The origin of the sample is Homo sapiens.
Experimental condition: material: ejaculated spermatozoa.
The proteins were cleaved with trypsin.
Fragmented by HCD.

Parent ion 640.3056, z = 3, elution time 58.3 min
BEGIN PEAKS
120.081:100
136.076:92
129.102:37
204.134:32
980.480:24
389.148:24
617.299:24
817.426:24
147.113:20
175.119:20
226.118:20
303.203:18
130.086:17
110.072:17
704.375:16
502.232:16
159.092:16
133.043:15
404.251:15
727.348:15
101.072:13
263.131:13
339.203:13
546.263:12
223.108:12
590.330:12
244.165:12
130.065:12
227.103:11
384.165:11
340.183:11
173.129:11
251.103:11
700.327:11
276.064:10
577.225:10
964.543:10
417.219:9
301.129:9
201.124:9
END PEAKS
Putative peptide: YSDQTISC[Carbamidomethyl]FLNWTVGK
Certainty: high
Modified residues: carbamidomethylation on C8
Molecular formula: C86H127N21O27S
Mass error: +1.0 ppm
Intensity explained: 59%
Organism: Homo sapiens
Order not fixed by the main ion series: Y1-S2, D3-L10
Matched peaks:
immonium Q: 101.072
immonium F: 120.081
y1-H2O+: 129.102
y1-NH3+: 130.086
immonium C(cam): 133.043
immonium Y: 136.076
y1+: 147.113
immonium W: 159.092
internal-IS-CO: 173.129
internal-IS: 201.124
y2+: 204.134
a2+: 223.108
b2+: 251.103
internal-NW: 301.129
y3+: 303.203
y4+: 404.251
b5-H2O+: 577.225
y5+: 590.330
y6+: 704.375
Another precursor seems to contribute: C[Carbamidomethyl]DILPQLVYSLAEQNR/3 at m/z 640.33, with y1+ 175.119, b2+ 276.064, b3+ 389.148, y3+ 417.219, b4+ 502.232, y4+ 546.263, y5+ 617.299, b6+ 727.348, y8+ 980.480